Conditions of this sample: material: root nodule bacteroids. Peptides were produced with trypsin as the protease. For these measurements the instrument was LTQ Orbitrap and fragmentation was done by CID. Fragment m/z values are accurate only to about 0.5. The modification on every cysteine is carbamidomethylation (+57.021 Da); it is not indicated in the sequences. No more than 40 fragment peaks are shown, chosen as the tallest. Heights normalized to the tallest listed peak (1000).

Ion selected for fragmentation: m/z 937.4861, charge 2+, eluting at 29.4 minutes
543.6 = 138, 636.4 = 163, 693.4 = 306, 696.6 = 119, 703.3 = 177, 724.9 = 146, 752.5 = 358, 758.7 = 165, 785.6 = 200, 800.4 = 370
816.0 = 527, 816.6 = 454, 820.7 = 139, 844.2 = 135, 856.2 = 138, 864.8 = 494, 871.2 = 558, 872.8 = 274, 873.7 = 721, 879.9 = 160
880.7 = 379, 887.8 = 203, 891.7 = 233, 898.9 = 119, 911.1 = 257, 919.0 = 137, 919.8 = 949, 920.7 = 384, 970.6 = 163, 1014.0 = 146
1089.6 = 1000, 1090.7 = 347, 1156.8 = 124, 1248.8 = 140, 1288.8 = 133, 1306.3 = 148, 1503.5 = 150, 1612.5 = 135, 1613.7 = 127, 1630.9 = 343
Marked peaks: y7 = 785.6, y17(2+) = 879.9, b8 = 800.4, b11 +SSD = 1089.6, b16 = 1630.9, b16(2+) = 816.0, y9-NH3 = 970.6, y17-H2O(2+) = 871.2, b11 13C = 1090.7
Likeliest peptide: DRLEGSAASSDGKEVKPK, 90%
Modifications: none; Monoisotopic mass: 1872.9541 Da; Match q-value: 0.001; Measured neutral mass: 1872.958 Da; Order taken from the database: R2-A8, S9-D11, G12-K16, P17-K18